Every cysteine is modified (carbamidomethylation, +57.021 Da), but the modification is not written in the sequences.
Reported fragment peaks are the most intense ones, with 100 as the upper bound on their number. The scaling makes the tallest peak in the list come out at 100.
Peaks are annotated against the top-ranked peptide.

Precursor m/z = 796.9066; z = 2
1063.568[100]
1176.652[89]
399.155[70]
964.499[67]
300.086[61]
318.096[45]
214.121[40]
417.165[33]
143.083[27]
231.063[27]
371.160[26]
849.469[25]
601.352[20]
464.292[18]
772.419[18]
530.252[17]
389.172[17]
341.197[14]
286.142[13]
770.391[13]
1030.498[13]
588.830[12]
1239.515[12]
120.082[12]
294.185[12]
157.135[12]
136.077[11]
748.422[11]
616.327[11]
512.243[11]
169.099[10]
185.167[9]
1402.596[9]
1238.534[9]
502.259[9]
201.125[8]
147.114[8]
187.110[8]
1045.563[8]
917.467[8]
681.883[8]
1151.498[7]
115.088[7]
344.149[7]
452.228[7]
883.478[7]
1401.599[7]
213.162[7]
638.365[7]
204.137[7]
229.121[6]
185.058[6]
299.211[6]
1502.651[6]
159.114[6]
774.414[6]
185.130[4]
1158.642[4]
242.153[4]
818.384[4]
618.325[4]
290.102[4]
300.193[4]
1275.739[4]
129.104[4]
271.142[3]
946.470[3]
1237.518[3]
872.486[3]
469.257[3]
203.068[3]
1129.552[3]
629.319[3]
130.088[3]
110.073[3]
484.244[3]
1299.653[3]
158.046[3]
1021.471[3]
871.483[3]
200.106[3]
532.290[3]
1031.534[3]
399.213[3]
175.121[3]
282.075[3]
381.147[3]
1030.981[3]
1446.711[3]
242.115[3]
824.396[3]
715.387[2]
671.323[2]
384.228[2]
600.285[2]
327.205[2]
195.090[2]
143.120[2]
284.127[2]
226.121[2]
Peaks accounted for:
y(1) 147.114
y(2) 294.185
y(4) 464.292
y(5) 601.352
y(6) 748.422
y(7) 849.469
y(8) 964.499
y(9) 1063.568
y(9)++ 532.290
y(10) 1176.652
y(10)++ 588.830
y(11)++ 638.365
y(12)++ 681.883
b(2) 231.063
b(3) 318.096
b(4) 417.165
b(5) 530.252
b(6) 629.319
b(13) 1446.711
y(1)-H2O 129.104
y(1)-NH3 130.088
y(9)-H2O 1045.563
y(10)-H2O 1158.642
b(3)-H2O 300.086
b(4)-H2O 399.155
b(5)-H2O 512.243
a(2) 203.068
a(3) 290.102
a(4) 389.172
a(5) 502.259
internal-SV-CO 159.114
internal-SV-H2O 169.099
internal-VI-CO 185.167
internal-SV 187.110
internal-HG 195.090
internal-VI 213.162
internal-SVI 300.193
imm. H 110.073
imm. F 120.082
Sequence: N(+0.98)DSVIVDTFHGLFK
Estimated probability: 99%
Other contenders: none
Monoisotopic mass: 1591.7882 Da | Precursor mass error: +6.5 ppm | Order taken from the database: N1-D2, G11-L12

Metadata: Organism of origin: Homo sapiens. Digested with trypsin. Which fragmentation method? HCD.